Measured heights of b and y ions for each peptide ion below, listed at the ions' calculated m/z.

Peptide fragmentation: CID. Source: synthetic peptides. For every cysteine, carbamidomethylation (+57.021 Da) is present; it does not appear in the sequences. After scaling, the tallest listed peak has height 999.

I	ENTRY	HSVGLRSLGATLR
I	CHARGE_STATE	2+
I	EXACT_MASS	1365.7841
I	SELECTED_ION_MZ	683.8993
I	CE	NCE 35
225.098   400 <b2>, 288.203   200 <y2>,
324.167   67 <b3>, 381.188   67 <b4>,
389.251   67 <y3>, 460.288   67 <y4>,
494.272   200 <b5>, 517.309   400 <y5>,
522.320   266 <y10²⁺>, 540.301   266 <b11²⁺>,
571.854   333 <y11²⁺>, 596.844   466 <b12²⁺>,
615.370   466 <y12²⁺>, 630.393   466 <y6>,
650.373   400 <b6>, 717.425   733 <y7>,
737.405   67 <b7>, 850.489   133 <b8>,
907.511   133 <b9>, 978.548   200 <b10>,
1079.596   200 <b11>, 1192.680   999 <b12>
//

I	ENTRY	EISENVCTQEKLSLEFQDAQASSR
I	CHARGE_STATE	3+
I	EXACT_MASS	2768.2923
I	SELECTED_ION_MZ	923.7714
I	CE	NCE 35
262.151   40 <y2>, 330.166   50 <b3>,
349.183   230 <y3>, 367.675   10 <y7²⁺>,
420.220   340 <y4>, 431.704   40 <y8²⁺>,
459.209   40 <b4>, 505.239   100 <y9²⁺>,
548.279   300 <y5>, 569.760   50 <y10²⁺>,
573.251   70 <b5>, 619.316   380 <y6>,
626.302   90 <y11²⁺>, 659.801   40 <b11²⁺>,
669.818   50 <y12²⁺>, 672.320   140 <b6>,
716.343   150 <b12²⁺>, 726.360   40 <y13²⁺>,
734.343   999 <y7>, 759.859   170 <b13²⁺>,
790.407   210 <y14²⁺>, 816.401   240 <b14²⁺>,
832.351   90 <b7>, 854.929   200 <y15²⁺>,
862.401   879 <y8>, 880.922   639 <b15²⁺>,
933.398   30 <b8>, 954.456   300 <b16²⁺>,
969.482   160 <y17²⁺>, 1009.470   949 <y9>,
1018.486   350 <b17²⁺>, 1049.497   340 <y18²⁺>,
1061.457   60 <b9>, 1075.999   130 <b18²⁺>,
1099.031   140 <y19²⁺>, 1111.518   230 <b19²⁺>,
1138.512   649 <y10>, 1156.053   120 <y20²⁺>,
1175.547   559 <b20²⁺>, 1190.499   130 <b10>,
1211.066   480 <b21²⁺>, 1220.574   130 <y21²⁺>,
1251.596   150 <y11>, 1254.582   500 <b22²⁺>,
1264.090   619 <y22²⁺>, 1298.098   120 <b23²⁺>,
1318.594   60 <b11>, 1320.632   50 <y23²⁺>,
1338.628   160 <y12>, 1431.678   80 <b12>,
1451.713   20 <y13>, 1518.710   60 <b13>,
1631.795   40 <b14>, 1760.837   40 <b15>
//

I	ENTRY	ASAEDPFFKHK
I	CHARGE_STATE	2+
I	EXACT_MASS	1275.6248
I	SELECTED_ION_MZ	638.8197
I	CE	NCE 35
230.114   20 <b3>, 284.172   80 <y2>,
359.156   50 <b4>, 402.232   60 <y6²⁺>,
412.267   40 <y3>, 459.745   30 <y7²⁺>,
474.183   320 <b5>, 524.267   50 <y8²⁺>,
559.335   230 <y4>, 565.767   60 <b10²⁺>,
571.236   20 <b6>, 603.301   110 <y10²⁺>,
706.404   20 <y5>, 718.304   40 <b7>,
803.456   999 <y6>, 865.373   160 <b8>,
918.483   160 <y7>, 993.468   120 <b9>,
1047.526   50 <y8>, 1118.563   30 <y9>,
1130.526   30 <b10>
//

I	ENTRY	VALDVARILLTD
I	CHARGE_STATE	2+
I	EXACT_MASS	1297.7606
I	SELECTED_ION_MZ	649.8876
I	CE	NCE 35
235.092   160 <y2>, 284.197   30 <b3>,
348.177   320 <y3>, 399.224   30 <b4>,
419.761   20 <b8²⁺>, 461.261   70 <y4>,
476.303   110 <b9²⁺>, 498.292   60 <b5>,
532.845   210 <b10²⁺>, 564.835   60 <y10²⁺>,
569.329   170 <b6>, 574.345   250 <y5>,
583.369   559 <b11²⁺>, 600.353   30 <y11²⁺>,
725.430   80 <b7>, 730.446   50 <y6>,
801.483   100 <y7>, 838.515   170 <b8>,
900.551   30 <y8>, 951.599   999 <b9>,
1015.578   60 <y9>, 1064.683   529 <b10>,
1128.662   20 <y10>
//

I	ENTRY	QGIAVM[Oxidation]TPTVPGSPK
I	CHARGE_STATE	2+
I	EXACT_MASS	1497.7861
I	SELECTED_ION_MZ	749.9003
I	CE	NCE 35
244.166   40 <y2>, 299.171   70 <b3>,
331.198   20 <y3>, 370.208   30 <b4>,
388.219   20 <y4>, 469.277   30 <b5>,
485.272   999 <y5>, 565.300   20 <y11²⁺>,
584.340   30 <y6>, 600.818   50 <y12²⁺>,
616.312   40 <b6>, 657.360   50 <y13²⁺>,
685.388   70 <y7>, 717.360   190 <b7>,
782.441   270 <y8>, 883.488   210 <y9>,
915.460   10 <b9>, 1014.529   370 <b10>,
1030.524   300 <y10>, 1111.582   10 <b11>,
1129.592   100 <y11>, 1200.629   140 <y12>,
1255.635   40 <b13>
//

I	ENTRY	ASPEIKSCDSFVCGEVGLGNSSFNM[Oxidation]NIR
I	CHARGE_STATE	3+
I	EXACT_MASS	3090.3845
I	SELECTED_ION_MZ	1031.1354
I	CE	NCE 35
357.195   20 <b7²⁺>, 385.172   30 <b4>,
402.246   101 <y3>, 437.210   10 <b8²⁺>,
492.732   30 <y8²⁺>, 498.256   91 <b5>,
549.281   91 <y4>, 578.264   50 <y10²⁺>,
611.774   30 <b11²⁺>, 626.351   121 <b6>,
634.806   101 <y11²⁺>, 661.308   30 <b12²⁺>,
663.324   515 <y5>, 712.851   131 <y13²⁺>,
713.383   182 <b7>, 741.324   50 <b13²⁺>,
769.834   61 <b14²⁺>, 777.372   30 <y14²⁺>,
805.883   172 <y15²⁺>, 810.393   202 <y6>,
834.356   272 <b15²⁺>, 873.413   141 <b8>,
883.890   363 <b16²⁺>, 885.898   404 <y16²⁺>,
897.425   424 <y7>, 912.401   232 <b17²⁺>,
935.433   131 <y17²⁺>, 968.943   454 <b18²⁺>,
984.457   575 <y8>, 988.440   535 <b9>,
997.453   414 <b19²⁺>, 1052.483   101 <y19²⁺>,
1054.475   101 <b20²⁺>, 1097.991   151 <b21²⁺>,
1098.500   646 <y9>, 1109.996   101 <y20²⁺>,
1141.507   182 <b22²⁺>, 1155.521   999 <y10>,
1190.012   81 <y21²⁺>, 1215.041   272 <b23²⁺>,
1222.541   151 <b11>, 1233.528   131 <y22²⁺>,
1268.605   182 <y11>, 1272.062   81 <b24²⁺>,
1297.575   161 <y23²⁺>, 1321.609   363 <b12>,
1325.627   726 <y12>, 1345.580   202 <b25²⁺>,
1402.602   101 <b26²⁺>, 1418.639   50 <y25²⁺>,
1424.695   131 <y13>, 1459.144   262 <b27²⁺>,
1467.165   30 <y26²⁺>, 1481.640   101 <b13>,
1510.681   50 <y27²⁺>, 1538.661   30 <b14>,
1553.738   10 <y14>, 1610.759   50 <y15>,
1667.704   81 <b15>, 1766.772   131 <b16>,
1770.790   61 <y16>, 1869.858   10 <y17>
//

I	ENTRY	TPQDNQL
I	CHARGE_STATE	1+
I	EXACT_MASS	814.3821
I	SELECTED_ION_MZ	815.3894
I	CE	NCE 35
260.160   10 <y2>, 327.166   50 <b3>,
374.203   20 <y3>, 442.193   310 <b4>,
489.230   20 <y4>, 556.236   430 <b5>,
617.289   260 <y5>, 684.295   999 <b6>,
714.342   280 <y6>
//

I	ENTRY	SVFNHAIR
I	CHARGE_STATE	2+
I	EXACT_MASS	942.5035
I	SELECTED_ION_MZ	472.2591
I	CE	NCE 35
175.119   70 <y1>, 187.108   110 <b2>,
248.653   50 <y4²⁺>, 288.203   90 <y2>,
305.675   60 <y5²⁺>, 334.176   60 <b3>,
359.240   150 <y3>, 379.209   999 <y6²⁺>,
385.203   10 <b7²⁺>, 428.743   120 <y7²⁺>,
448.219   40 <b4>, 496.299   210 <y4>,
585.278   60 <b5>, 610.342   220 <y5>,
656.315   40 <b6>, 757.410   480 <y6>,
769.399   90 <b7>
//

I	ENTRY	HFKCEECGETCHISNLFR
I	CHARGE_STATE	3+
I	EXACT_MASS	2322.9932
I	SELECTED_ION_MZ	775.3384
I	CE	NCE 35
285.135   210 <b2>, 287.134   30 <b4²⁺>,
318.677   60 <y5²⁺>, 322.187   30 <y2>,
413.230   40 <b3>, 416.176   20 <b6²⁺>,
435.271   50 <y3>, 443.748   60 <y7²⁺>,
496.192   10 <b7²⁺>, 523.764   40 <y8²⁺>,
524.702   30 <b8²⁺>, 549.314   50 <y4>,
573.260   30 <b4>, 574.287   90 <y9²⁺>,
589.224   40 <b9²⁺>, 636.346   470 <y5>,
638.809   60 <y10²⁺>, 639.748   20 <b10²⁺>,
667.320   70 <y11²⁺>, 702.303   120 <b5>,
719.763   60 <b11²⁺>, 747.335   160 <y12²⁺>,
749.430   280 <y6>, 788.292   90 <b12²⁺>,
811.856   30 <y13²⁺>, 831.345   110 <b6>,
844.834   130 <b13²⁺>, 876.377   40 <y14²⁺>,
886.489   190 <y7>, 888.350   60 <b14²⁺>,
945.372   30 <b15²⁺>, 956.393   410 <y15²⁺>,
991.376   30 <b7>, 1001.914   50 <b16²⁺>,
1020.440   999 <y16²⁺>, 1046.520   120 <y8>,
1048.397   40 <b8>, 1075.448   80 <b17²⁺>,
1093.974   300 <y17²⁺>, 1147.568   90 <y9>,
1177.440   70 <b9>, 1276.610   20 <y10>,
1278.488   10 <b10>, 1333.632   40 <y11>,
1438.518   20 <b11>, 1493.662   10 <y12>
//

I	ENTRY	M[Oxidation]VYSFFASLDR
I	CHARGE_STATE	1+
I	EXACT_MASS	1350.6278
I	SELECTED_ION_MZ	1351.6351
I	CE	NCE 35
561.299   100 <y5>, 644.275   130 <b5>,
708.367   160 <y6>, 791.343   260 <b6>,
855.436   320 <y7>, 862.380   140 <b7>,
942.468   320 <y8>, 1062.496   280 <b9>,
1105.531   340 <y9>, 1177.523   999 <b10>,
1204.600   519 <y10>
//

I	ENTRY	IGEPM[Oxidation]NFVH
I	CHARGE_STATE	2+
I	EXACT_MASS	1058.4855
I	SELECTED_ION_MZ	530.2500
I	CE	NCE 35
156.077   50 <y1>, 171.113   120 <b2>,
255.145   50 <y2>, 300.155   250 <b3>,
332.150   30 <y5²⁺>, 380.676   889 <y6²⁺>,
397.208   10 <b4>, 402.214   60 <y3>,
445.197   50 <y7²⁺>, 473.708   40 <y8²⁺>,
516.257   110 <y4>, 544.244   20 <b5>,
658.286   20 <b6>, 663.292   30 <y5>,
760.345   999 <y6>, 805.355   20 <b7>,
889.387   40 <y7>, 904.423   110 <b8>,
946.409   150 <y8>
//